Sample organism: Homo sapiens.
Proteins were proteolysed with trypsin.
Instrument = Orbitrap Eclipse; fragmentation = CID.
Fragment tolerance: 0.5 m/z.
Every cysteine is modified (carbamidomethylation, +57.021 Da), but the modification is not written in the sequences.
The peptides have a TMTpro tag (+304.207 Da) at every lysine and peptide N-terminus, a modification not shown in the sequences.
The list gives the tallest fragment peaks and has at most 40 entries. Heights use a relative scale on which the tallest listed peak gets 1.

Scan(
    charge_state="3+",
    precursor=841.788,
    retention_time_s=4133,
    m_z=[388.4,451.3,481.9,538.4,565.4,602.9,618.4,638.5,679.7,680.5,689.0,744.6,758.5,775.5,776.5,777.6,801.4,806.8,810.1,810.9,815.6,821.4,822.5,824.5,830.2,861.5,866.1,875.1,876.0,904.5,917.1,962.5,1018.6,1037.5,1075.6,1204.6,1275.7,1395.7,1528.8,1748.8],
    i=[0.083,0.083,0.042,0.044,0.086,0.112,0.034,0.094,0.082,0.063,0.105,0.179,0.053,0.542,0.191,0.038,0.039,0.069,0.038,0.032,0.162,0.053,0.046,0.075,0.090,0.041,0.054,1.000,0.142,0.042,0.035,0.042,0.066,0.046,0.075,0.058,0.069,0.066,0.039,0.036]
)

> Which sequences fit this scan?
EAISDAALEATENEPLNK
Reliability: 99%
Not ruled out: none found

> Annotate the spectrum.
y4^2+	388.4
y1	451.3
b7^2+	481.9
b8^2+	538.4
y2	565.4
b9^2+	602.9
b3	618.4
b10^2+	638.5
b11-18^2+	679.7
b11^2+	689.0
b12-18^2+	744.6
y4-17	758.5
y4	775.5
y4 M+1	776.5
b13-18^2+	801.4
b14-18^2+	866.1
b14^2+	875.1
y5	904.5
b7	962.5
y6	1018.6
b8	1075.6
b9	1204.6
b10	1275.7
b14	1748.8

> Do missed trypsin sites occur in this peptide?
No.

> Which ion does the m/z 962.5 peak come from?
Ion: b7. m/z: 962.5. Corresponds to the first 7 residues (EAISDAA), charge 1+.

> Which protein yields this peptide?
Zinc finger protein 638 (ZNF638, Q14966), residues 882 to 899.